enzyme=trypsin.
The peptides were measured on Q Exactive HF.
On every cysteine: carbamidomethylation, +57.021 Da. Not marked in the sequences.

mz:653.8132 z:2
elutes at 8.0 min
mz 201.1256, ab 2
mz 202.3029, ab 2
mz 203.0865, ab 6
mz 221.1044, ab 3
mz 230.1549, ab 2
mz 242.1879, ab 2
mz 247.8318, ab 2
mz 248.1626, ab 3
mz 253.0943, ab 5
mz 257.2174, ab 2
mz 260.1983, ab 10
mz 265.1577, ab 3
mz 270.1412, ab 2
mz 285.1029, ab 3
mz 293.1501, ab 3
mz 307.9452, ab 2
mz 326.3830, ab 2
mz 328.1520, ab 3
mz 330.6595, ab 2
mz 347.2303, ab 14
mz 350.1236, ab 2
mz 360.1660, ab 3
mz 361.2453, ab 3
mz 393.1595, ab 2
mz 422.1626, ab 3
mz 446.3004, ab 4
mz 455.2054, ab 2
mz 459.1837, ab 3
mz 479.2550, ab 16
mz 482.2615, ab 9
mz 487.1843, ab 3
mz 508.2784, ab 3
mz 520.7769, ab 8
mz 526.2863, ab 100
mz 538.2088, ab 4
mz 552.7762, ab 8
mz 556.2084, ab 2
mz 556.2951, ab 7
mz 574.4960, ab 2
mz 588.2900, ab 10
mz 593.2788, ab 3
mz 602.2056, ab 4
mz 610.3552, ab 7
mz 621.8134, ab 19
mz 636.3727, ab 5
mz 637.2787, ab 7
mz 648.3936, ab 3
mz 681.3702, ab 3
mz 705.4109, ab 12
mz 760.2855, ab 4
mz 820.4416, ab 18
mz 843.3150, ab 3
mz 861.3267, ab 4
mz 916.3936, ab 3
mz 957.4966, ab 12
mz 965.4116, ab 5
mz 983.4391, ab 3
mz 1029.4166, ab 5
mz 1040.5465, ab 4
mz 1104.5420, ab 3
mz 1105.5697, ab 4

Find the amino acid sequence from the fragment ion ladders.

A precursor at m/z 653.8132 with charge 2+ means a neutral mass of 1305.612 Da.

We read the y series from the C-terminus, starting from water plus a proton (19.018):
y2 260.1983: +241.1805 = a gap consistent with K + L/I
y3 347.2303: +87.0320 = S
y4 446.3004: +99.0701 = V
y6 648.3936: +202.0932 = a gap consistent with A + M, or T + T
y7 705.4109: +57.0173 = G
y8 820.4416: +115.0307 = D
y9 957.4966: +137.0550 = H
y10 1104.5420: +147.0454 = M(+15.99)
Final y -> MH+: 202.08 = a gap consistent with A + M, or D + S, or T + T

b ions: N-terminus first, starting mass one proton (1.007):
b2 203.0865: +202.0792 = a gap consistent with A + M, or T + T
b3 350.1236: +147.0371 = M(+15.99)
b4 487.1843: +137.0607 = H
b5 602.2056: +115.0213 = D
b7 760.2855: +158.0799 = a gap consistent with A + S, or G + T
b8 861.3267: +101.0412 = T

From b 760.2855, y 648.3936 and the neutral mass: 101.05 = T

Combined: [gap 202.0792]M(ox)HDGTTVS[gap 241.1805]. These steps give only the mass of each gap.

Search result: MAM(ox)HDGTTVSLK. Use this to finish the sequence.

MA accounts for the 202.0792 gap (calc. 202.078).
LK accounts for the 241.1805 gap (calc. 241.179).
Calculated mass 1305.606 Da; observed 1305.612 Da.

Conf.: confident
Assignments:
  260.1983 y2
  347.2303 y3
  446.3004 y4
  648.3936 y6
  705.4109 y7
  820.4416 y8
  957.4966 y9
  479.2550 y9++
  1104.5420 y10
  552.7762 y10++
  588.2900 y11++
  203.0865 b2
  350.1236 b3
  487.1843 b4
  602.2056 b5
  760.2855 b7
  861.3267 b8
  242.1879 y2-H2O
  1040.5465 y10-CH4SO
  520.7769 y10-CH4SO++
  556.2951 y11-CH4SO++
  538.2088 b5-CH4SO
  843.3150 b8-H2O
  422.1626 b8-H2O++
  1029.4166 b10-H2O
  459.1837 a4
  621.8134 precursor-CH4SO++